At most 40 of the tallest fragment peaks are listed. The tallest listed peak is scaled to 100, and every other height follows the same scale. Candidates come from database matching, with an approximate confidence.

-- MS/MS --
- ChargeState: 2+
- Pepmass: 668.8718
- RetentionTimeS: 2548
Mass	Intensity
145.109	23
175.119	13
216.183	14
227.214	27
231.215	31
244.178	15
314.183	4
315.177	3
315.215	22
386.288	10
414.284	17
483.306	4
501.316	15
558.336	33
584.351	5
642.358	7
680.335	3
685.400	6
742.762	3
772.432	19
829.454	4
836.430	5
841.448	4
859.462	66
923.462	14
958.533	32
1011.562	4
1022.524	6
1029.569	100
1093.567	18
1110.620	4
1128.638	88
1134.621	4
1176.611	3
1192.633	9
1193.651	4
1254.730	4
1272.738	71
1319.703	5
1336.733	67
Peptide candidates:
1. (+144.10)-VAVSSTM(+15.99)GLGVR - 0.99
Mods: an iTRAQ 4-plex tag on the N-terminus and oxidation on M7 | Chemical formula: C53[13C]3H101N16[15N]O18S | Intensity explained: 61% | Measured neutral mass: 1335.729 Da
What each peak is:
intact tag	145.11
y1	175.12
a1	216.18
b1	244.18
y3-NH3	314.18
b2	315.22
a3	386.29
b3	414.28
b4-H2O	483.31
b4	501.32
y6-CH4SO	584.35
y7-CH4SO	685.40
y8-CH4SO	772.43
b8-CH4SO	829.45
b7	836.43
y9-CH4SO	859.46
y9	923.46
y10-CH4SO	958.53
y10	1022.52
y11-CH4SO	1029.57
y11	1093.57
prec	1336.73

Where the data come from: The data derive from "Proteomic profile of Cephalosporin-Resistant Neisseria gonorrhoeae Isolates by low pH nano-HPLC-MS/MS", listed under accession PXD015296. The sample originates from Neisseria gonorrhoeae. Experimental condition: material: cells; medium: GC agar; time: 20 h growth; extract: whole-cell lysate, tryptic peptides; itraq channels: reference strain ATCC 49226 (114) and three cephalosporin-resistant clinical isolates (115, 116, 117). Cleavage enzyme: trypsin. The spectra were recorded on Q Exactive.